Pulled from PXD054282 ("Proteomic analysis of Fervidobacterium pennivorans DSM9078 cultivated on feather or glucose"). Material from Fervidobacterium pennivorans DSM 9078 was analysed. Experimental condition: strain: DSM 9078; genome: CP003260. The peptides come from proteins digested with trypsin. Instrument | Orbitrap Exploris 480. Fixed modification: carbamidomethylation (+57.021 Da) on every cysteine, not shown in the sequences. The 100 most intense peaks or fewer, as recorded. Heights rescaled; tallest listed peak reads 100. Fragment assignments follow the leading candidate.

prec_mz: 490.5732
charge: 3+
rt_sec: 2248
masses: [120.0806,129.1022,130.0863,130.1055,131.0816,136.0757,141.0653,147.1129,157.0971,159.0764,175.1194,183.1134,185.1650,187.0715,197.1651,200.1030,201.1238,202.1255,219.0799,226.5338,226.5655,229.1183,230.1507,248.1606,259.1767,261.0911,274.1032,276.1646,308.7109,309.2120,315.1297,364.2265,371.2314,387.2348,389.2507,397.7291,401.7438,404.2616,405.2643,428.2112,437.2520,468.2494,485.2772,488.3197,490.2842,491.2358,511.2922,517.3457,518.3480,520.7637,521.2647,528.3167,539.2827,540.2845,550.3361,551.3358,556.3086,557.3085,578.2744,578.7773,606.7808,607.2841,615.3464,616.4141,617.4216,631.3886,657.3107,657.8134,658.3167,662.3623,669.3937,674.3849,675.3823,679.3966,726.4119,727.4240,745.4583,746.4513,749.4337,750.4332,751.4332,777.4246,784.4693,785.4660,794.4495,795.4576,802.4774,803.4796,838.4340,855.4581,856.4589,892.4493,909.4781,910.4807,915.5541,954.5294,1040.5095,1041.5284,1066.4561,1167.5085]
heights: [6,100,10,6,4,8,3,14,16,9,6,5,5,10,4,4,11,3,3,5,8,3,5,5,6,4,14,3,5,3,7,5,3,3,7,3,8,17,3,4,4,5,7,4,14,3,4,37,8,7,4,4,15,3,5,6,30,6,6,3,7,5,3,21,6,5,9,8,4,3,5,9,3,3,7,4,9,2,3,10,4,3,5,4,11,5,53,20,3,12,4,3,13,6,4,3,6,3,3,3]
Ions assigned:
147.1129: y1
248.1606: y2
517.3457: y4
259.1767: y4²⁺
631.3886: y5
794.4495: y6
397.7291: y6²⁺
909.4781: y7
1040.5095: y8
520.7637: y8²⁺
578.2744: y9²⁺
606.7808: y10²⁺
657.3107: y11²⁺
157.0971: b2
130.0863: y1-NH3
777.4246: y6-NH3
892.4493: y7-NH3
129.1022: a2
230.1507: a3
274.1032: int. TGD
136.0757: imm. Y
130.1055: a2 iso1
518.3480: y4 iso1
521.2647: y8²⁺ iso1
578.7773: y9²⁺ iso1
607.2841: y10²⁺ iso1
657.8134: y11²⁺ iso1
658.3167: y11²⁺ iso2
795.4576: y6 iso1
910.4807: y7 iso1
Possible identities:
- GVTGDMDYNRLTK: 0.95
Formula: C61H100N18O22S
Mass error: -0.2 ppm
Cleavages seen: 10 of 12
Source protein: Diguanylate cyclase (GGDEF) domain-containing protein (Ferpe_0074, H9U9P3)
Observed mass: 1468.698 Da
Another precursor seems to contribute: KIENAIGEVITRK (3+, m/z 490.96): b3 371.2314, y3 404.2616, b5 556.3086, y5 616.4141, b6 669.3937, b7 726.4119, y6 745.4583, y7 802.4774, b8 855.4581, b9 954.5294